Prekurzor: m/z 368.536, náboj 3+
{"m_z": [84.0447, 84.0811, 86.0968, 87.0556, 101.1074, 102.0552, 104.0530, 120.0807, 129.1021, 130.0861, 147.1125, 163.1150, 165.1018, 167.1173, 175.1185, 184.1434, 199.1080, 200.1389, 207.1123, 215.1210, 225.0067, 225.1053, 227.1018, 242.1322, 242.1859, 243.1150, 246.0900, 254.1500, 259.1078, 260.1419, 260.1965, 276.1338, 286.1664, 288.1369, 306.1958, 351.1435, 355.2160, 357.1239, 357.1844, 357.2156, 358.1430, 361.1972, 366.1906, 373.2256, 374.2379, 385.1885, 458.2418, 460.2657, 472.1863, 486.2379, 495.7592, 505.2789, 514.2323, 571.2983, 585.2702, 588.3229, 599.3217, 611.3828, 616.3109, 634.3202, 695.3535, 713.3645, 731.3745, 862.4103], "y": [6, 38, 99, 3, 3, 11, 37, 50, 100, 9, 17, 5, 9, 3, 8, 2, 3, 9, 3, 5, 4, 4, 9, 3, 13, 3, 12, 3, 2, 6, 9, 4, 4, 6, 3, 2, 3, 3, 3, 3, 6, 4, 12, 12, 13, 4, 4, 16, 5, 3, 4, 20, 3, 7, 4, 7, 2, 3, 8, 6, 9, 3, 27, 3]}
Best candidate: LKMPEMNIK
ID confidence: 99%
PTMs: none
Molecular formula: C48H86N12O13S2
Calculated mass: 1102.5879 Da
Explained intensity: 73%
Backbone bonds with an ion: 8 of 8
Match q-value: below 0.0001
Precursor neutral mass: 1102.586 Da
Fragment ions: y1-H2O (129.1021); Imm-L/I (86.0968); Imm-K-NH3 (84.0811); Imm-M (104.0530); y6 (731.3745); y4 (505.2789); y1 (147.1125); y3 (374.2379); b2 (242.1859); internal-MN (246.0900); b3 (373.2256); y6^2+ (366.1906); Imm-E (102.0552); internal-PE (227.1018); y1-NH3 (130.0861); y2 (260.1965); y5-H2O (616.3109); internal-KM (260.1419); Imm-E-H2O (84.0447); y5 (634.3202); internal-MPE (358.1430); internal-PEMN (472.1863); y8^2+ (495.7592); internal-PEMNI (585.2702); internal-KMPE (486.2379); b3-H2O (355.2160); Imm-N (87.0556); y7 (862.4103); Imm-K (101.1074); y3-NH3 (357.2156); y6-H2O^2+ (357.1844); internal-PE-CO (199.1080); y6-H2O (713.3645); b5 (599.3217)

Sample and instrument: The study's record names Homo sapiens and Mus musculus. Protein cleavage by trypsin. Acquired on Q Exactive.